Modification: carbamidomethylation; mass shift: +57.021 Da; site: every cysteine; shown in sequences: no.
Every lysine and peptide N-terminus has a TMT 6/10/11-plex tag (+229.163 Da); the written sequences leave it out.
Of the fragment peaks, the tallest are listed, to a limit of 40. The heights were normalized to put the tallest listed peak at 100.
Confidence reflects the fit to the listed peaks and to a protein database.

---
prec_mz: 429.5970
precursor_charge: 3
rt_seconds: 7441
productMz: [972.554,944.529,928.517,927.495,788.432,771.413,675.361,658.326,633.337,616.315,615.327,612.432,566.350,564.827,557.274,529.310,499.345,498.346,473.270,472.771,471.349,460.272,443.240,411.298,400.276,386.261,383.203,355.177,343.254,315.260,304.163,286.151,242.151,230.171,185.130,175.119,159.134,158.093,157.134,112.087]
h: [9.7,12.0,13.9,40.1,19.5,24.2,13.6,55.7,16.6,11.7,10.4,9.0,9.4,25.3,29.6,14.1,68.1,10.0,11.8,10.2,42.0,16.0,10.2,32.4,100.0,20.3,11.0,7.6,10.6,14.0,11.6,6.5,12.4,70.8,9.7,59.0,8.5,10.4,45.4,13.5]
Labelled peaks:
175.119 → y1 +R
304.163 → y2 +E
460.272 → y3 +R
675.361 → y5 +TN
788.432 → y6 +I
944.529 → y8 +GV
472.771 → y8²⁺
343.254 → b1 +I
400.276 → b2 +G
499.345 → b3 +V
612.432 → b4 +I
158.093 → y1-NH3
286.151 → y2-H2O
443.240 → y3-NH3
557.274 → y4-NH3
658.326 → y5-NH3
771.413 → y6-NH3
927.495 → y8-NH3
315.260 → a1
471.349 → a3
112.087 → imm R-NH3
230.171 → tag ion
473.270 → y8²⁺ iso1
Assignment: IGVITNRER
Conf.: 0.99
Next best: none
PTMs: only the fixed ones
Chemical formula: C52[13C]4H100N17[15N]O16
Monoisotopic mass: 1285.7669 Da
Bond coverage: 7 of 8
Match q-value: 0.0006
Precursor neutral mass: 1285.769 Da
Order not fixed by the main ion series: T5-N6

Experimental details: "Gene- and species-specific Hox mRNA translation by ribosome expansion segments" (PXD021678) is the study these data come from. The sample was sourced from Mus musculus. Recorded for this sample: strain: C3H/10T1/2; material: cell lysate; extract: 4xS1m aptamer RNA pulldown, RNase A eluate. Digestion protease: trypsin. Which instrument and fragmentation? LTQ Orbitrap Elite and HCD.